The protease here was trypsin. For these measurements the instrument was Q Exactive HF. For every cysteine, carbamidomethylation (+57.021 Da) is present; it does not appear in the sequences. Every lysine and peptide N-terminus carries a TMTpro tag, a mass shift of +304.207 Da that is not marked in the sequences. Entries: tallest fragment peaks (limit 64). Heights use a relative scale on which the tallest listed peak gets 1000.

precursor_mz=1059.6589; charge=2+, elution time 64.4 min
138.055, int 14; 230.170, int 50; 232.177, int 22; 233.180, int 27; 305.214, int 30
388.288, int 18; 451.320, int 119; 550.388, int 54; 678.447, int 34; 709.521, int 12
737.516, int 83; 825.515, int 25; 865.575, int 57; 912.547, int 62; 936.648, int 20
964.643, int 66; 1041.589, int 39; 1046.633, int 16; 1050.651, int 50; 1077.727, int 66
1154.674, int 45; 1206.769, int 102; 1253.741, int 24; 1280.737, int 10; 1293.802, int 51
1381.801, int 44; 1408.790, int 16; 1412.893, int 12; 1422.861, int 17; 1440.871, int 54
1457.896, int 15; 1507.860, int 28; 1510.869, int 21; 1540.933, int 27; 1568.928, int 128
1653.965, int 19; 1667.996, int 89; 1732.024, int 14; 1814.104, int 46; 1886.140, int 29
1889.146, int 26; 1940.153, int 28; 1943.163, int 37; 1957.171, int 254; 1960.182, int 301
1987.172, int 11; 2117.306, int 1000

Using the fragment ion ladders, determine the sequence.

The neutral mass calculated from the precursor m/z 1059.6589 and charge 2+ is 2117.303 Da.

Start at 19.018 (water plus a proton) and follow the y series from the C-terminus:
y1 451.320: +432.302 = K(+304.21)
y2 550.388: +99.068 = V
y3 678.447: +128.059 = Q
y4 825.515: +147.068 = F
y5 912.547: +87.032 = S
y6 1041.589: +129.042 = E
y7 1154.674: +113.085 = L/I
y8 1253.741: +99.067 = V
y9 1381.801: +128.060 = Q
Step from the final y ion to the whole peptide (MH+): 736.51 = K(+304.21) with the terminal +304.21

For the b series, read from the N-terminus and start from a proton (1.007):
b1 737.516: +736.509 = K(+304.21) with the terminal +304.21
b2 865.575: +128.059 = Q
b3 964.643: +99.068 = V
b4 1077.727: +113.084 = L/I
b5 1206.769: +129.042 = E
b6 1293.802: +87.033 = S
b7 1440.871: +147.069 = F
b8 1568.928: +128.057 = Q
b9 1667.996: +99.068 = V
Step from the last b ion to MH+ less water: 432.30 = K(+304.21)

Calculated mass 2117.303 Da; matched peptide KQVLESFQVK. Note that the steps do not separate L from I.

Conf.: 99%
Assignments: 305.21 intact tag, 451.32 y1, 550.39 y2, 678.45 y3, 709.52 a1, 737.52 b1, 825.52 y4, 865.58 b2, 912.55 y5, 936.65 a3, 964.64 b3, 1041.59 y6, 1050.65 prec-H2O²⁺, 1077.73 b4, 1154.67 y7, 1206.77 b5, 1253.74 y8, 1293.80 b6, 1381.80 y9, 1422.86 b7-H2O, 1440.87 b7, 1540.93 a8, 1568.93 b8, 1668.00 b9